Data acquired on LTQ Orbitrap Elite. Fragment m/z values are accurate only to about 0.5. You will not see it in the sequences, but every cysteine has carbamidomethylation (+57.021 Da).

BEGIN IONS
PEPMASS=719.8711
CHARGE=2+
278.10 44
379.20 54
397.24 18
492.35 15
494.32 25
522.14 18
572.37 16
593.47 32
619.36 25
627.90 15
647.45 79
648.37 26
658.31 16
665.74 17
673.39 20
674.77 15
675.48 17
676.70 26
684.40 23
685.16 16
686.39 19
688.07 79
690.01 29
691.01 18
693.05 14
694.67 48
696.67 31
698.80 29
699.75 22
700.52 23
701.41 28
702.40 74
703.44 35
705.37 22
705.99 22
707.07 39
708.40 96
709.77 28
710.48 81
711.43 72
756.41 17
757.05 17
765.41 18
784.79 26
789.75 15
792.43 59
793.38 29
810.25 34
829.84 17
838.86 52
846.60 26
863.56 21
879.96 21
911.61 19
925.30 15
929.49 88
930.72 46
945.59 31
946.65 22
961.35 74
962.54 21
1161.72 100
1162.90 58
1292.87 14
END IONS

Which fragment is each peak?
  278.10 y2 +MK
  494.32 y4 +TD
  593.47 y5 +V
  792.43 y7 +AQ
  929.49 y8 +H
  397.24 b4
  647.45 b6 +LH
  846.60 b8 +AQ
  945.59 b9 +V
  1161.72 b11 +TD
  379.20 b4-H2O
  492.35 b5-H2O
  700.52 b7-H2O
  701.41 b7-NH3
  572.37 y10^2 or b11-H2O^2
  648.37 b6 isotope
  793.38 y7 isotope
  946.65 b9 isotope
  1162.90 b11 isotope

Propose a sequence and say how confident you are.
1) (-17.03)-QIATLHAQVTDMK: 0.99

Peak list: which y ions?
y2, y4, y5, y7 and y8.

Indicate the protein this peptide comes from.
Myosin-9 (Myh9, Q8VDD5), residues 1358 to 1370.